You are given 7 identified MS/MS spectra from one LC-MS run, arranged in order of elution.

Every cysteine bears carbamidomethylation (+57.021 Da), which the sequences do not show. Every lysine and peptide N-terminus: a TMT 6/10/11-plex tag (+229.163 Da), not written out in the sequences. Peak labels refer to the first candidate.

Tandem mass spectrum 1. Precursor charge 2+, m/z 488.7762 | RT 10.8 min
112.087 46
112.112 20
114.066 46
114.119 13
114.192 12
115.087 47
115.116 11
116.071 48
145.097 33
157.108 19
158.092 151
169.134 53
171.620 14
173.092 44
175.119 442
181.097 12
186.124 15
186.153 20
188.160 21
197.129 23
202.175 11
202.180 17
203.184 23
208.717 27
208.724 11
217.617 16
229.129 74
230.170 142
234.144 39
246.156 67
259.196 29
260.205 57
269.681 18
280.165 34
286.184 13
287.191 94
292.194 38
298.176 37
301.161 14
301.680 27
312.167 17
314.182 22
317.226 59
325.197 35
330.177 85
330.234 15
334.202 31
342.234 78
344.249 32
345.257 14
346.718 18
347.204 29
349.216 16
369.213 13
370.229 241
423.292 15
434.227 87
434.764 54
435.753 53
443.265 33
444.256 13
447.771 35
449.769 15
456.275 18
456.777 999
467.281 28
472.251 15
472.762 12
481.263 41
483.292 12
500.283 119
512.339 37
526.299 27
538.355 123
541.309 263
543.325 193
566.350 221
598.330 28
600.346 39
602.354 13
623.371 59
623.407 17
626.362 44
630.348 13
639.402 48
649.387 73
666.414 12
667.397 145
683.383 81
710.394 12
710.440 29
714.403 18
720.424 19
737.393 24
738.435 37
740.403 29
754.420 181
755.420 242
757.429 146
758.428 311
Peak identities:
y1 +R 175.119
y2 +A 246.156
y3 +T 347.204
y5 +PV 543.325
b1 +G 287.191
b2 +M[+15.9949] 434.227
b4 +PV 630.348
y1-H2O 157.108
y1-NH3 158.092
y2-NH3 229.129
y3-NH3 330.177
y5-NH3 526.299
y6-CH4SO 626.362
b2-CH4SO 370.229
b3-CH4SO 467.281
b4-CH4SO 566.350
b5-CH4SO 667.397
b6-CH4SO 738.435
a1 259.196
a4 602.354
parent-CH4SO++ 456.777
immonium R-NH3 112.087
whole tag 230.170
ID: GM[+15.9949]PVTAR
Probability: 98%
Mods: oxidation on M2
Theoretical neutral mass: 975.5374 Da
Mass error: +0.4 ppm
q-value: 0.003
From protein: Peroxiredoxin-6 (PRDX6, P30041)
Location: 126-132
Residues the ladder does not order: P3-V4

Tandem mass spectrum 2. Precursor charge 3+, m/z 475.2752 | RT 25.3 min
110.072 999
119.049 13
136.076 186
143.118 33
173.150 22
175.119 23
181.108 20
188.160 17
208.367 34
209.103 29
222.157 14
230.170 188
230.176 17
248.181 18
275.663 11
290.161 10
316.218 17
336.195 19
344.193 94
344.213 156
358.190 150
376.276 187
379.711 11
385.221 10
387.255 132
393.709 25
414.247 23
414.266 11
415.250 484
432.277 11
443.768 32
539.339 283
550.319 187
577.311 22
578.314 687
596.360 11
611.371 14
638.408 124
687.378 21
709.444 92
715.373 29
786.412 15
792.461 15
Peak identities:
y1 +K 376.276
y2 +Y 539.339
y3 +V 638.408
y4 +A 709.444
b1 +N 344.213
b2 +A 415.250
b3 +Y 578.314
b4 +H 715.373
b4++ 358.190
b5 +A 786.412
b5++ 393.709
a1 316.218
a2 387.255
a3 550.319
a4 687.378
int(HA-CO) 181.108
int(HA) 209.103
immonium H 110.072
immonium Y 136.076
whole tag 230.170
ID: NAYHAVYK
Probability: 99%
Mods: only the fixed ones
Theoretical neutral mass: 1422.8025 Da
Mass error: +0.9 ppm
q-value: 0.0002
From protein: Nck-associated protein 1 (NCKAP1, Q9Y2A7)
Location: 1114-1121
Residues the ladder does not order: none

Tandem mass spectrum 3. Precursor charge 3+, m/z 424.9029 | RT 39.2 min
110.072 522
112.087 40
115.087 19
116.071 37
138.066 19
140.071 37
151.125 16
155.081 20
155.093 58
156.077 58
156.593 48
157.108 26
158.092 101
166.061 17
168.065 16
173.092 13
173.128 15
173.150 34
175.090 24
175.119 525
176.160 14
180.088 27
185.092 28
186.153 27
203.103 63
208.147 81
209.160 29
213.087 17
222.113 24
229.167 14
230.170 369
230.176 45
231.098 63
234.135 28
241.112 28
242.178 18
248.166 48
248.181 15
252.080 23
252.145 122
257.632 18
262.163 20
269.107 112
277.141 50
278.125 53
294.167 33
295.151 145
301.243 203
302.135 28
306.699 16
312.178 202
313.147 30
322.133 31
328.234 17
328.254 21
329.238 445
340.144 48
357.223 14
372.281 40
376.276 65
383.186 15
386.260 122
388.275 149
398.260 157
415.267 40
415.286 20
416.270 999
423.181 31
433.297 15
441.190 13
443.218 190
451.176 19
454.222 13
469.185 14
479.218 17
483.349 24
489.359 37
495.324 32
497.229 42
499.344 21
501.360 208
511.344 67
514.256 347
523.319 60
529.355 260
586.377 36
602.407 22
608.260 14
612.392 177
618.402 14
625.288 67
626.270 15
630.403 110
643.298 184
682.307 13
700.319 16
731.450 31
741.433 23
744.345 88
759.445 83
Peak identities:
y1 +R 175.119
y2 +H 312.178
y2++ 156.593
y3 +M 443.218
y3++ 222.113
y4 +A 514.256
y4++ 257.632
y5 +E 643.298
y6 +T 744.345
b1 +V 329.238
b2 +S 416.270
b3 +I 529.355
b4 +T 630.403
b5 +E 759.445
y1-H2O 157.108
y1-NH3 158.092
y2-H2O 294.167
y2-NH3 295.151
y4-NH3 497.229
y5-H2O 625.288
y5-NH3 626.270
y5-H2O++ 313.147
b2-H2O 398.260
b3-H2O 511.344
b4-H2O 612.392
b5-H2O 741.433
a1 301.243
a2 388.275
a3 501.360
a4 602.407
a5 731.450
int(TE-CO) 203.103
int(TE-H2O) 213.087
int(TE) 231.098
int(MH-CO) 241.112
int(MH) 269.107
int(TEA) 302.135
int(AMH) 340.144
int(EAMH) 469.185
immonium H 110.072
immonium R-NH3 112.087
whole tag 230.170
ID: VSITEAMHR
Probability: 99%
Mods: only the fixed ones
Theoretical neutral mass: 1271.6859 Da
Mass error: +0.8 ppm
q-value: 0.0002
From protein: Plectin (PLEC, Q15149)
Location: 4429-4437
Residues the ladder does not order: none

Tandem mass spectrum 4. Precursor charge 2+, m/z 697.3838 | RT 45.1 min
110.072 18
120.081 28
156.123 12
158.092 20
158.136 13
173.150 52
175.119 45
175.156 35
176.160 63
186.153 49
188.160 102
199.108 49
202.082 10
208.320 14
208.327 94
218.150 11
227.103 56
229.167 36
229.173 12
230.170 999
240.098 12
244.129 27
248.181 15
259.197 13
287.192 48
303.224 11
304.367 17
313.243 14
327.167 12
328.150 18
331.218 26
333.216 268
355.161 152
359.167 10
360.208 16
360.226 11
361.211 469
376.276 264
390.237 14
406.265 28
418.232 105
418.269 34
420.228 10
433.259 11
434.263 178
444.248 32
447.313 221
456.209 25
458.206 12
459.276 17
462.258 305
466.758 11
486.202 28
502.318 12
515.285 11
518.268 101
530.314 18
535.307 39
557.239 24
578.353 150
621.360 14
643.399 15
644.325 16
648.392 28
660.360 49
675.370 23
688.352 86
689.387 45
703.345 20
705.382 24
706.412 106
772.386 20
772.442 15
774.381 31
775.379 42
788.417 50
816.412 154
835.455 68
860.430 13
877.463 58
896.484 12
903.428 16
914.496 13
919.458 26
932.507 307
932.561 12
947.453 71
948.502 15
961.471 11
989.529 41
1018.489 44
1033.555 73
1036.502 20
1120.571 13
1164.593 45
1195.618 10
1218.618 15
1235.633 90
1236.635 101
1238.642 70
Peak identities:
y1 +K 376.276
y2 +A 447.313
y3 +M 578.353
y4 +Q 706.412
y5 +E 835.455
y5++ 418.232
y6 +P 932.507
y6++ 466.758
y7 +T 1033.555
b1 +M 361.211
b2 +T 462.258
b4 +PE 688.352
b5 +Q 816.412
b6 +M 947.453
b7 +A 1018.489
y4-NH3 689.387
y6-H2O 914.496
b2-H2O 444.248
a1 333.216
a2 434.263
a4 660.360
a5 788.417
a6 919.458
int(TP) 199.108
int(PE) 227.103
int(TPE) 328.150
int(PEQ) 355.161
int(TPEQ) 456.209
int(PEQM) 486.202
int(PEQMA) 557.239
whole tag 230.170
ID: MTPEQMAK
Probability: 99%
Mods: only the fixed ones
Theoretical neutral mass: 1392.7511 Da
Mass error: +1.4 ppm
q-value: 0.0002
From protein: Unconventional myosin-VI (MYO6, Q9UM54)
Location: 1053-1060
Residues the ladder does not order: none
Probably mixed in: GFTLNDAANSR, charge 2, m/z 697.87; its peaks: y1 175.119, y5 518.268, b3 535.307, b4 648.392, b6 877.463, b7 948.502, y9 961.471

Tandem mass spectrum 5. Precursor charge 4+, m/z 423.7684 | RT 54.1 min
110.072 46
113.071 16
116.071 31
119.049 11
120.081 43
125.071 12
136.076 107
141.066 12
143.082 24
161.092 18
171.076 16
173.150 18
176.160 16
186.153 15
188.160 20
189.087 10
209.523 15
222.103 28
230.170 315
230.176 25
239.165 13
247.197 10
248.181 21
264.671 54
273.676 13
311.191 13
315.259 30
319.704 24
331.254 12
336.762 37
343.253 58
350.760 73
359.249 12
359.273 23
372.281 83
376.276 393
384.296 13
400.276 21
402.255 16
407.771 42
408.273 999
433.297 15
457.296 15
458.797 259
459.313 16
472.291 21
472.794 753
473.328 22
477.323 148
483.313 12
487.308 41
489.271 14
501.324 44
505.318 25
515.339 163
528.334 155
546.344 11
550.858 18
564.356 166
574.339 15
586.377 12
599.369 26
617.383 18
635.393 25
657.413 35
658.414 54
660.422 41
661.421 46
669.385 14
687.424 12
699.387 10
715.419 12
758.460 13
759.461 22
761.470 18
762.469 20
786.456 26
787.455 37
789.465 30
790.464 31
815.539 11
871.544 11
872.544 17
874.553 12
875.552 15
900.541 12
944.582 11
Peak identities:
y1 +K 376.276
y2 +T 477.323
y2++ 239.165
y3 +S 564.356
y4 +A 635.393
b1 +L 343.253
b2++ +K 350.760
b3 +D 815.539
b3++ 408.273
b4 +E 944.582
b4++ 472.794
y1-NH3 359.249
y2-H2O 459.313
y3-H2O 546.344
y3-H2O++ 273.676
y4-H2O 617.383
b7-H2O++ 599.369
a1 315.259
int(ST-CO) 161.092
int(ST-H2O) 171.076
int(ST) 189.087
int(KDEL) 715.419
whole tag 230.170
ID: LKDELASTK
Probability: 99%
Mods: only the fixed ones
Theoretical neutral mass: 1691.0438 Da
Mass error: +0.4 ppm
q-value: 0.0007
From protein: B-cell receptor-associated protein 31 (BCAP31, P51572)
Location: 191-199
Residues the ladder does not order: none

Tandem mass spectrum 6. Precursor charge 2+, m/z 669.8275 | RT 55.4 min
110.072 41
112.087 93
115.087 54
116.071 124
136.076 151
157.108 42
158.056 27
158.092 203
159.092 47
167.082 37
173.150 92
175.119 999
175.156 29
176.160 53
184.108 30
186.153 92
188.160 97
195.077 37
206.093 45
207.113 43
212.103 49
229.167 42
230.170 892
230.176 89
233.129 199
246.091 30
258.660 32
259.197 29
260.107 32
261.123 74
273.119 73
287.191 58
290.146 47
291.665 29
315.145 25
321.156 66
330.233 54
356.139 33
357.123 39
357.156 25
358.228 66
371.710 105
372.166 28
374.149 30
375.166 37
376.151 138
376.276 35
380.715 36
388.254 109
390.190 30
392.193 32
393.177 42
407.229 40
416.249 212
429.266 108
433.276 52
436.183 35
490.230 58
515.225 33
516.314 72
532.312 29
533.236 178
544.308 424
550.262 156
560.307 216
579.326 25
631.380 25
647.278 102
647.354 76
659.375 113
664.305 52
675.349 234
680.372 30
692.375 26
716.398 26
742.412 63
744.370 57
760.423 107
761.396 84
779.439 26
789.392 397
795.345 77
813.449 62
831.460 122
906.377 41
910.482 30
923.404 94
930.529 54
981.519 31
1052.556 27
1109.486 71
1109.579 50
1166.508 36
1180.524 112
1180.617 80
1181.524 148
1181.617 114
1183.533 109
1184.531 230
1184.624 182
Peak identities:
y1 +R 175.119
y2 +D 290.146
y4 +PY 550.262
y5 +N 664.305
y6 +M 795.345
y7 +Q 923.404
b1 +W 416.249
b2 +Q 544.308
b3 +M 675.349
b4 +N 789.392
y1-H2O 157.108
y1-NH3 158.092
y2-NH3 273.119
y3-NH3 436.183
y4-NH3 533.236
y5-NH3 647.278
y7-NH3 906.377
a1 388.254
a2 516.314
a3 647.354
a4 761.396
int(QMN) 374.149
int(NPY) 375.166
int(PYD) 376.151
immonium R-NH3 112.087
immonium Y 136.076
immonium W 159.092
whole tag 230.170
ID: WQMNPYDR
Probability: 99%
Mods: only the fixed ones
Theoretical neutral mass: 1337.6389 Da
Mass error: +1.1 ppm
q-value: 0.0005
From protein: ATP-dependent RNA helicase DDX1 (DDX1, Q92499)
Location: 91-98
Residues the ladder does not order: P5-Y6
Probably mixed in: GAAMVTAVAYR, charge 2, m/z 669.87; its peaks: b2 358.228, b3 429.266, b4 560.307, y5 579.326, b5 659.375, y6 680.372, b6 760.423, y7 779.439, b7 831.460, y8 910.482, b8 930.529, y9 981.519, y10 1052.556

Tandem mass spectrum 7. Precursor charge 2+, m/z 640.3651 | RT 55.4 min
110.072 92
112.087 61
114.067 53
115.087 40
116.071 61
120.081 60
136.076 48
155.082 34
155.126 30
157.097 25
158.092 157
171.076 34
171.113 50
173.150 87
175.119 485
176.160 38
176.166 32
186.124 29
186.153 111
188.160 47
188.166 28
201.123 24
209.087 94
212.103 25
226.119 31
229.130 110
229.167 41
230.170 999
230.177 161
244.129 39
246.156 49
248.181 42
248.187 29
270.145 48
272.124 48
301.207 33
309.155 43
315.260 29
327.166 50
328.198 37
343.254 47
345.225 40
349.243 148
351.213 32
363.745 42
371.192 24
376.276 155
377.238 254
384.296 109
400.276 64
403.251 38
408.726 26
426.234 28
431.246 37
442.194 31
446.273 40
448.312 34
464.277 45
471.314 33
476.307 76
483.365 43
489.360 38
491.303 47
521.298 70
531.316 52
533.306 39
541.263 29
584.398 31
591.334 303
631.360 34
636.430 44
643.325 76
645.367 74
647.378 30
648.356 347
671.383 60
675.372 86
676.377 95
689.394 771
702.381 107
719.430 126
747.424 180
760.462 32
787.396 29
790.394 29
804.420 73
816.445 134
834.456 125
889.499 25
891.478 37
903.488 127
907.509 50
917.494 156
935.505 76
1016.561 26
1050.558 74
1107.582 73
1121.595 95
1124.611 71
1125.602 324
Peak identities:
y1 +R 175.119
y2 +A 246.156
y3 +V 345.225
y4 +T 446.273
y5 +S 533.306
y7 +GV 689.394
y8 +D 804.420
y9 +V 903.488
b1 +F 377.238
b2 +V 476.307
b3 +D 591.334
b4 +G 648.356
b5 +V 747.424
b6 +S 834.456
b7 +T 935.505
y1-NH3 158.092
y2-NH3 229.130
y3-NH3 328.198
y7-H2O 671.383
y8-NH3 787.396
b6-H2O 816.445
b7-H2O 917.494
b8-H2O 1016.561
a1 349.243
a2 448.312
a5 719.430
a7 907.509
parent-H2O++ 631.360
int(GV) 157.097
int(VA) 171.113
int(TV) 201.123
int(GVS-H2O) 226.119
int(GVS) 244.129
int(VDG) 272.124
int(VDGV) 371.192
immonium R-NH3 112.087
immonium F 120.081
whole tag 230.170
ID: FVDGVSTVAR
Probability: 99%
Mods: only the fixed ones
Theoretical neutral mass: 1278.7135 Da
Mass error: +1.7 ppm
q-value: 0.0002
From protein: Structural maintenance of chromosomes protein 2 (SMC2, O95347)
Location: 1161-1170
Residues the ladder does not order: none

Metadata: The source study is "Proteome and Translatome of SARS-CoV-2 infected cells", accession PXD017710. Species: Homo sapiens. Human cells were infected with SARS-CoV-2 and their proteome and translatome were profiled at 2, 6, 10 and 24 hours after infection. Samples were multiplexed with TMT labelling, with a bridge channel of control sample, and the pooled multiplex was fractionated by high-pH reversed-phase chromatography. Sample details: run type: fraction series; material: cells; fraction: 5. The digesting enzyme was trypsin. Instrument used: Q Exactive HF. Fragmentation used: HCD.